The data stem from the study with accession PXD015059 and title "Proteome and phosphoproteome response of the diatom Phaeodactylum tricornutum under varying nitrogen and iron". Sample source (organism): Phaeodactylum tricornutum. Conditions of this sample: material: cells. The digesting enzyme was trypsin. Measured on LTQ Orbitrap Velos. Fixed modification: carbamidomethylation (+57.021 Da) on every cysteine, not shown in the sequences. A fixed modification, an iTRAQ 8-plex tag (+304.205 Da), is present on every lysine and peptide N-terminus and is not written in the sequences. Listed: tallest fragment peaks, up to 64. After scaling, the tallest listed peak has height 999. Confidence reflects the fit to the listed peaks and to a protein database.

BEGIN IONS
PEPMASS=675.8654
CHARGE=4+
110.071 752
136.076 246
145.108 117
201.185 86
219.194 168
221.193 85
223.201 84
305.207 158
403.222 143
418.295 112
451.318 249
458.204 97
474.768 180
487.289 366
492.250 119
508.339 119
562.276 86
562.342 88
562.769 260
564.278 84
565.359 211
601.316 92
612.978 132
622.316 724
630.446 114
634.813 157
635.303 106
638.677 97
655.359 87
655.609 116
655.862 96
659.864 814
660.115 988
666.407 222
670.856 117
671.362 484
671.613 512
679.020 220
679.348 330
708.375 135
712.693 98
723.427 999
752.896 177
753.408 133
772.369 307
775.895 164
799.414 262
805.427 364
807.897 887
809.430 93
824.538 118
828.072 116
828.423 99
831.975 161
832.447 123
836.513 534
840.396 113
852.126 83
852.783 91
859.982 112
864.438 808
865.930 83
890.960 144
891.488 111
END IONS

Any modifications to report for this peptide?
Yes. Mods: oxidation on M1.

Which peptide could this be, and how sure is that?
M(ox)YRPDGEVFQALHLGTGGK
Chance of being right: 99%

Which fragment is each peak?
723.427  y5
660.115  p-CH4SO(4+) M+1
807.897  b11(2+)
659.864  p-CH4SO(4+)
864.438  b12(2+)
110.071  imm. H
622.316  b13(3+)
836.513  y6
671.613  p-NH3(4+)
671.362  p-H2O(4+)
487.289  y7(2+)
772.369  b10(2+)
451.318  y1
136.076  imm. Y
666.407  y4
679.020  b15(3+)
565.359  y3
634.813  b8(2+)
753.408  b3-H2O
492.250  b5(2+)
508.339  y2
712.693  b16(3+)